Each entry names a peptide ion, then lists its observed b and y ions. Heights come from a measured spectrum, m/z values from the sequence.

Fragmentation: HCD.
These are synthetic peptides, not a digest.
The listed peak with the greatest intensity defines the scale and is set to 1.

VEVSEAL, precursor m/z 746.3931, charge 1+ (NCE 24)
132.1019:0.010 <y1>
203.1390:0.060 <y2>
229.1183:0.190 <b2>
328.1867:0.230 <b3>
332.1816:0.070 <y3>
415.2187:0.160 <b4>
419.2137:0.300 <y4>
518.2820:0.270 <y5>
544.2613:0.540 <b5>
615.2985:1.000 <b6>

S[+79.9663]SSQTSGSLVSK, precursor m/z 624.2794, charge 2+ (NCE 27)
147.1128:0.160 <y1>
234.1448:0.620 <y2>
255.0377:0.130 <b2>
333.2133:0.200 <y3>
339.1951:0.010 <y7^2>
342.0697:0.070 <b3>
446.2973:0.070 <y4>
453.7482:0.130 <y9^2>
470.1283:0.020 <b4>
497.2642:0.030 <y10^2>
533.3293:0.080 <y5>
571.1760:0.050 <b5>
590.3508:0.320 <y6>
677.3828:0.710 <y7>
778.4305:1.000 <y8>
906.4891:0.470 <y9>
993.5211:0.110 <y10>

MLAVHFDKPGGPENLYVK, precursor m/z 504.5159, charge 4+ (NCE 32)
147.1128:0.390 <y1>
245.1318:0.120 <b2>
246.1812:0.210 <y2>
276.6518:0.010 <b5^2>
316.1689:0.040 <b3>
409.2445:0.120 <y3>
431.7371:0.060 <y7^2>
488.7585:0.020 <y9^2>
498.5784:0.010 <b14^3>
520.2733:0.020 <b9^2>
522.3286:0.050 <y4>
534.2755:1.000 <y14^3>
537.2849:0.210 <y10^2>
567.2983:0.220 <y15^3>
590.9773:0.540 <y16^3>
601.3324:0.080 <y11^2>
628.6720:0.760 <y17^3>
636.3715:0.080 <y5>
658.8459:0.100 <y12^2>
690.3425:0.020 <b13^2>
699.3647:0.020 <b6>
732.3801:0.450 <y13^2>
747.3639:0.060 <b14^2>
765.4141:0.050 <y6>
800.9095:0.350 <y14^2>
803.9059:0.030 <b15^2>
814.3916:0.020 <b7>
850.4437:0.050 <y15^2>
862.4669:0.080 <y7>
885.9623:0.010 <y16^2>
919.4883:0.050 <y8>
976.5098:0.070 <y9>
1073.5626:0.230 <y10>
1201.6576:0.020 <y11>
1316.6844:0.020 <y12>

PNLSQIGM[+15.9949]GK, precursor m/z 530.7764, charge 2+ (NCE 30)
147.1128:0.030 <y1>
204.1343:0.120 <y2>
212.1030:1.000 <b2>
325.1870:0.270 <b3>
351.1697:0.070 <y3>
408.1911:0.380 <y4>
412.2191:0.080 <b4>
521.2752:0.270 <y5>
540.2776:0.070 <b5>
649.3338:0.150 <y6>
653.3617:0.040 <b6>
736.3658:0.600 <y7>
849.4499:0.460 <y8>
963.4928:0.380 <y9>

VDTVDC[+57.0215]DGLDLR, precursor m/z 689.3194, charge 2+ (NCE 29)
175.1190:0.050 <y1>
215.1026:0.230 <b2>
288.2030:0.340 <y2>
316.1503:0.350 <b3>
403.2299:0.060 <y3>
415.2187:0.020 <b4>
424.7002:0.020 <y7^2>
482.2137:0.030 <y8^2>
516.3140:0.020 <y4>
530.2457:0.030 <b5>
531.7479:0.020 <y9^2>
573.3355:0.200 <y5>
582.2717:0.030 <y10^2>
688.3624:0.150 <y6>
848.3931:0.300 <y7>
963.4200:1.000 <y8>
1062.4884:0.210 <y9>
1163.5361:0.150 <y10>
1278.5631:0.090 <y11>

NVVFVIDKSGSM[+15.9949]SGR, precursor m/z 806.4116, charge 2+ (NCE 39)
175.1190:0.080 <y1>
214.1186:1.000 <b2>
232.1404:0.050 <y2>
313.1870:0.690 <b3>
319.1725:0.050 <y3>
413.1978:0.020 <y8^2>
460.2554:0.170 <b4>
470.7113:0.020 <y9^2>
527.2533:0.020 <y10^2>
559.3239:0.030 <b5>
576.7875:0.020 <y11^2>
610.2614:0.040 <y6>
650.3217:0.030 <y12^2>
697.2933:0.110 <y7>
699.8559:0.010 <y13^2>
825.3883:0.120 <y8>
940.4153:0.120 <y9>
1053.4994:0.110 <y10>
1152.5677:0.040 <y11>
1299.6361:0.050 <y12>
1398.7046:0.010 <y13>

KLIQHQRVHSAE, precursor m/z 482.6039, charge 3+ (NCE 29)
148.0604:0.930 <y1>
219.0975:0.190 <y2>
242.1863:0.070 <b2>
306.1296:0.080 <y3>
355.2704:0.030 <b3>
413.7119:0.030 <y7^2>
443.1885:0.060 <y4>
452.7774:0.040 <b7^2>
502.3116:0.030 <b8^2>
546.2707:0.160 <y9^2>
570.8411:0.430 <b9^2>
602.8127:0.870 <y10^2>
614.3571:0.280 <b10^2>
649.8757:0.260 <b11^2>
659.3547:1.000 <y11^2>
698.3580:0.050 <y6>
826.4166:0.060 <y7>
963.4755:0.050 <y8>

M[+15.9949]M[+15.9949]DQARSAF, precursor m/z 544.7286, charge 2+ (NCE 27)
166.0863:0.500 <y1>
237.1234:0.090 <y2>
295.0781:0.320 <b2>
324.1554:0.060 <y3>
383.1545:0.090 <b6^2>
410.1050:0.130 <b3>
426.6706:0.350 <b7^2>
462.1891:0.920 <b8^2>
471.2109:0.080 <y8^2>
480.2565:0.330 <y4>
538.1636:0.130 <b4>
551.2936:0.380 <y5>
609.2007:0.080 <b5>
679.3522:0.470 <y6>
765.3018:0.130 <b6>
794.3792:1.000 <y7>
852.3339:0.070 <b7>
923.3710:0.190 <b8>
941.4146:0.210 <y8>

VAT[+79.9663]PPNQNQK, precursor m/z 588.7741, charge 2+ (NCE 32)
147.1128:0.080 <y1>
171.1128:0.190 <b2>
275.1714:0.020 <y2>
352.1268:0.280 <b3>
364.6879:0.090 <y6^2>
389.2143:0.030 <y3>
413.2143:0.820 <y7^2>
517.2729:0.040 <y4>
631.3158:0.150 <y5>
728.3686:0.830 <y6>
825.4213:1.000 <y7>
1006.4354:0.020 <y8>

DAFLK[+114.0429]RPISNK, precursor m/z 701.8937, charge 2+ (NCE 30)
147.1128:0.440 <y1>
187.0713:0.260 <b2>
261.1557:0.460 <y2>
334.1397:0.650 <b3>
348.1878:0.770 <y3>
478.7854:0.170 <y7^2>
535.3275:0.490 <y8^2>
558.3246:0.430 <y5>
608.8617:0.900 <y9^2>
628.8409:0.120 <b10^2>
644.3802:0.810 <y10^2>
714.4257:0.520 <y6>
845.4628:0.350 <b6>
956.5636:1.000 <y7>
1055.5996:0.530 <b8>
1069.6477:0.480 <y8>
1142.6317:0.190 <b9>
1216.7161:0.150 <y9>
1256.6746:0.320 <b10>

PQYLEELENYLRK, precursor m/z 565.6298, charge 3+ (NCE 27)
147.1128:0.014 <y1>
226.1186:0.357 <b2>
303.2139:0.043 <y2>
347.2057:0.100 <y5^2>
389.1819:0.100 <b3>
411.7271:0.057 <y6^2>
416.2980:0.100 <y3>
468.2691:0.114 <y7^2>
502.2660:0.071 <b4>
532.7904:0.043 <y8^2>
579.3613:0.100 <y4>
597.3117:0.086 <y9^2>
631.3086:0.129 <b5>
653.8537:0.200 <y10^2>
693.4042:0.286 <y5>
735.3854:1.000 <y11^2>
760.3512:0.343 <b6>
774.8883:0.043 <b12^2>
799.4147:0.357 <y12^2>
822.4468:0.186 <y6>
873.4352:0.086 <b7>
935.5309:0.057 <y7>
1002.4778:0.043 <b8>
1064.5735:0.029 <y8>
1116.5208:0.029 <b9>
1193.6161:0.043 <y9>

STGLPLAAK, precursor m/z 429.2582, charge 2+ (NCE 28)
147.1128:0.050 <y1>
189.0870:0.310 <b2>
218.1499:0.040 <y2>
246.1084:0.150 <b3>
250.1656:0.050 <y5^2>
289.1870:0.100 <y3>
359.1925:0.030 <b4>
385.7422:0.030 <y8^2>
402.2711:0.030 <y4>
499.3239:0.880 <y5>
612.4079:0.090 <y6>
669.4294:1.000 <y7>
770.4771:0.040 <y8>

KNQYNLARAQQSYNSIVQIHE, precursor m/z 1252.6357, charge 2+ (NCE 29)
285.1194:1.000 <y2>
398.2034:0.318 <y3>
526.2620:0.303 <y4>
534.2671:0.030 <b4>
625.3304:0.318 <y5>
648.3100:0.015 <b5>
738.4145:0.045 <y6>
761.3940:0.030 <b6>
825.4465:0.076 <y7>
832.4312:0.030 <b7>
840.4161:0.061 <b14^2>
883.9321:0.136 <b15^2>
939.4894:0.061 <y8>
940.4741:0.227 <b16^2>
986.0058:0.030 <y17^2>
988.5323:0.061 <b8>
990.0083:0.242 <b17^2>
1054.0376:0.530 <b18^2>
1059.5695:0.061 <b9>
1067.5375:0.030 <y18^2>
1102.5527:0.167 <y9>
1110.5796:0.485 <b19^2>
1131.5668:0.045 <y19^2>
1179.1091:0.424 <b20^2>
1187.6279:0.076 <b10>
1188.5881:0.227 <y20^2>
1189.5848:0.061 <y10>
1315.6865:0.030 <b11>

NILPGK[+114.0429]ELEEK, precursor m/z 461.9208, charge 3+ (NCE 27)
147.1128:0.060 <y1>
228.1343:0.200 <b2>
276.1554:0.100 <y2>
341.2183:0.060 <b3>
405.1980:0.030 <y3>
473.7456:0.040 <y7^2>
518.2820:0.050 <y4>
522.2720:1.000 <y8^2>
578.8140:0.450 <y9^2>
635.3561:0.020 <y10^2>
647.3246:0.060 <y5>
889.4625:0.020 <y6>
946.4840:0.080 <y7>
1043.5367:0.050 <y8>